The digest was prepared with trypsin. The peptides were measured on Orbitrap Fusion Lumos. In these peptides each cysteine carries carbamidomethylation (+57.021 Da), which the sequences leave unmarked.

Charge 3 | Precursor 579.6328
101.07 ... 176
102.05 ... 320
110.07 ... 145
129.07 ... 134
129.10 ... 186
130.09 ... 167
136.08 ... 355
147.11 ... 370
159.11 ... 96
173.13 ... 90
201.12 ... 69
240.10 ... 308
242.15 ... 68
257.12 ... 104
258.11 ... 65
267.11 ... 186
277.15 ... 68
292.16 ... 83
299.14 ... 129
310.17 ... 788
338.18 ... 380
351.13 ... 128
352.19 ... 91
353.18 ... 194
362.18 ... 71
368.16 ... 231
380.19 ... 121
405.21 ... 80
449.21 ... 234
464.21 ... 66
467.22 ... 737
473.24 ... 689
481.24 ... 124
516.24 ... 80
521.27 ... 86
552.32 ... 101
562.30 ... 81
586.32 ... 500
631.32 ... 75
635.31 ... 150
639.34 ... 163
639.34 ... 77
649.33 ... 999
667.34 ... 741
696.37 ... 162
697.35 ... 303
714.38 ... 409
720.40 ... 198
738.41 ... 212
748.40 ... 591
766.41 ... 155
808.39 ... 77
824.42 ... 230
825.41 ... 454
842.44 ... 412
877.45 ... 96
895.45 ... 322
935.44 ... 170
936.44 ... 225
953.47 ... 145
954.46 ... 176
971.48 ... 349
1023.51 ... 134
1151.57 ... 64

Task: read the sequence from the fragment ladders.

Neutral precursor mass: 1735.877 Da, from m/z 579.6328 at charge 3+.

y series, read from the C-terminus, beginning at water plus a proton (19.018):
y1 147.11: +128.09 = K
y2 310.17: +163.06 = Y
y3 473.24: +163.07 = Y
y4 586.32: +113.08 = L/I
y5 714.38: +128.06 = Q
y6 842.44: +128.06 = Q
y7 971.48: +129.04 = E
MH+ exceeds the last y ion by 765.40, corresponding to residues left unassigned

b series read N-terminus first; origin at a proton (1.007):
b2 201.12: +200.11 = maybe L/I + S, or T + V; order not shown
b3 338.18: +137.06 = H
b4 467.22: +129.04 = E
b6 667.34: +200.12 = maybe L/I + S, or T + V; order not shown
b7 766.41: +99.07 = V
b8 895.45: +129.04 = E
b9 1023.51: +128.06 = Q
b10 1151.57: +128.06 = Q

Partial sequence: [gap 200.11]HE[gap 200.12]VEQQLYYK. L = Leu or Ile.

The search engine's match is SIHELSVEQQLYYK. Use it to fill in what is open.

Gap 200.11 -> SI (200.116)
Gap 200.12 -> LS (200.116)
Whole peptide: calculated 1735.878 Da, measured 1735.877.

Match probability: 99%
Fragment assignments:
ion	m/z
immonium Q	101.07
immonium E	102.05
immonium H	110.07
y1-H2O	129.10
y1-NH3	130.09
immonium Y	136.08
y1	147.11
a2	173.13
b2	201.12
internal EQ-H2O	240.10
internal QL	242.15
internal QQ	257.12
internal EQ	258.11
internal HE	267.11
internal LY	277.15
y2-H2O	292.16
y2	310.17
b3	338.18
internal IHE-H2O	362.18
internal IHE	380.19
internal QLY	405.21
b4-H2O	449.21
b4	467.22
y3	473.24
b5-H2O	562.30
y4	586.32
a6	639.34
b6-H2O	649.33
b6	667.34
y5-NH3	697.35
y5	714.38
a7	738.41
b7-H2O	748.40
b7	766.41
y6-NH3	825.41
y6	842.44
b8-H2O	877.45
b8	895.45
y7-H2O	953.47
y7-NH3	954.46
y7	971.48
b9	1023.51
b10	1151.57